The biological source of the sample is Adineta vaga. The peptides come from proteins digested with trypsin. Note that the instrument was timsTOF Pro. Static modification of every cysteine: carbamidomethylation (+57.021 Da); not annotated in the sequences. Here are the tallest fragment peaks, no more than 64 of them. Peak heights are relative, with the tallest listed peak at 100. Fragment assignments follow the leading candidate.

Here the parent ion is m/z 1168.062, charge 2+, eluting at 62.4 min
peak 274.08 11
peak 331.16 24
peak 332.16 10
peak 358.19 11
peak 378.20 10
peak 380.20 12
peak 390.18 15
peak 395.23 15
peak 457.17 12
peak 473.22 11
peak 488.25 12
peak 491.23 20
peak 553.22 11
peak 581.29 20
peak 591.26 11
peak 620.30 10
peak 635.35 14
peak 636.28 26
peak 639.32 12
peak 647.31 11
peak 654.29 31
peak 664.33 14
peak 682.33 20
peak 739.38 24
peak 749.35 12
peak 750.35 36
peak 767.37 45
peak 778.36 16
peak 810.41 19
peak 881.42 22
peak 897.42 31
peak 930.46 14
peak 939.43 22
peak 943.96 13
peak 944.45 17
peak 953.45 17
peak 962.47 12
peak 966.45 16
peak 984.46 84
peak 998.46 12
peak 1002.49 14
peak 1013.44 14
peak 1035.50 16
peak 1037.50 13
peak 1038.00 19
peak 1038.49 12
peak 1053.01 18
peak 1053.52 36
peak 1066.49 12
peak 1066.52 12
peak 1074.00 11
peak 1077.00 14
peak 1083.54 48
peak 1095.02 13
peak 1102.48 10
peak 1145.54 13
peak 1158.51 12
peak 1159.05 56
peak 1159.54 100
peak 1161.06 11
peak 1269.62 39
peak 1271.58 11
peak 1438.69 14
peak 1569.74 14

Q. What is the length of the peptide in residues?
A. Peptide length = 20 residues.

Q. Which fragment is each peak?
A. y3 = 395.23 | y5 = 581.29 | y6 = 682.33 | y7 = 810.41 | y8 = 897.42 | y9 = 984.46 | y10 = 1083.54 | y11 = 1269.62 | y18 2+ = 1037.50 | b3 = 390.18 | b4 = 491.23 | b5 = 654.29 | b6 = 767.37 | b7 = 881.42 | b9 = 1066.49 | b12 = 1438.69 | y3-NH3 = 378.20 | y6-H2O = 664.33 | y9-H2O = 966.45 | b4-H2O = 473.22 | b5-H2O = 636.28 | b6-H2O = 749.35 | b6-NH3 = 750.35 | a6 = 739.38 | p-H2O 2+ = 1159.05 | p-NH3 2+ = 1159.54 | y18 2+ iso1 = 1038.00

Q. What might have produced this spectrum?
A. FNQTYINGQWVSSQTGETFK (secure)

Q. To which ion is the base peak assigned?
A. For m/z 1159.54, the assignment is p-NH3 2+: the whole peptide after loss of ammonia.

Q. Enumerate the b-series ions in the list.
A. b3, b4, b5, b6, b7, b9 and b12.

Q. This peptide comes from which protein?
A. Succinate-semialdehyde dehydrogenase, mitochondrial (EDS130_LOCUS19427, A0A814NDU3, Adineta ricciae), residues 321 to 340.